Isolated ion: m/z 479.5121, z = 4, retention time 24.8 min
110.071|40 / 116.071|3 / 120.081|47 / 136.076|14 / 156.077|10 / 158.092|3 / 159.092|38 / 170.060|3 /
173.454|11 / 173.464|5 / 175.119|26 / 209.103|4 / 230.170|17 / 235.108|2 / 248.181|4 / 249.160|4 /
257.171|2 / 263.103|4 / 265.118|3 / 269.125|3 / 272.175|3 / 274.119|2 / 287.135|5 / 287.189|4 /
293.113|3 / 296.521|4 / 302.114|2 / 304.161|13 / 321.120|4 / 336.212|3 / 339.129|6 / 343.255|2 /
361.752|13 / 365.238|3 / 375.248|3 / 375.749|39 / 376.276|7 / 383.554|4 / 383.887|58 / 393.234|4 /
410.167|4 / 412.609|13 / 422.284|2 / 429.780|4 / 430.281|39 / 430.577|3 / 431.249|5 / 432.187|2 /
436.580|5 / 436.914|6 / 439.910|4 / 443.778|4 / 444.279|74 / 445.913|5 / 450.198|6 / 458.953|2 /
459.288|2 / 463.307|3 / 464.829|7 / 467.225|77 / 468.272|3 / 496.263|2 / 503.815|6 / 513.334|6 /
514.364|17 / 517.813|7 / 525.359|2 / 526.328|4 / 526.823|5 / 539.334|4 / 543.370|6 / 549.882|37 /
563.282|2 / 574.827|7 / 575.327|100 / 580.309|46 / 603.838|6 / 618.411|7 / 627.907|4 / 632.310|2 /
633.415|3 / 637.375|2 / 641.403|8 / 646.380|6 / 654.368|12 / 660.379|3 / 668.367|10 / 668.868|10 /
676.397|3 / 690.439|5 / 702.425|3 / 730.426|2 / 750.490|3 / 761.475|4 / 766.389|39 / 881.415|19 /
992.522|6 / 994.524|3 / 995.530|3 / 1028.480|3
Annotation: {"imm H": 110.071, "imm F": 120.081, "imm Y": 136.076, "y1-NH3": 158.092, "imm W": 159.092, "y1": 175.119, "cleaved tag": 230.170, "internal-FD-CO": 235.108, "internal-FD": 263.103, "internal-YE-CO": 265.118, "internal-DW-CO": 274.119, "y2-NH3": 287.135, "internal-YE": 293.113, "b3+++": 296.521, "internal-DW": 302.114, "y2": 304.161, "a1": 365.238, "b2++": 375.749, "b5+++": 383.887, "b1": 393.234, "b3++": 444.279, "b6+++": 445.913, "y3-NH3": 450.198, "y3": 467.225, "b4++": 517.813, "y4-NH3": 563.282, "b5++": 575.327, "y4": 580.309, "b6++": 668.367, "b6++ isotope": 668.868, "b2": 750.490, "y5": 766.389, "y6": 881.415, "y7": 1028.480}
Candidate sequences:
1) (tmt)-YK(tmt)HFDWLYER | 99%
Calculated monoisotopic mass: 1914.0194 Da; Cleavages seen: 9 of 9; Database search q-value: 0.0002; Source protein: Sorting nexin-9 (SNX9, Q9Y5X1); Residues the ladder does not order: none

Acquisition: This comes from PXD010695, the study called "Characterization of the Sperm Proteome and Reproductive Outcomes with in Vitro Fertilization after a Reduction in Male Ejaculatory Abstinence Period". The sample under study is from Homo sapiens. The proteins underwent trypsin digestion. Note that the data were acquired on Orbitrap Fusion with HCD fragmentation.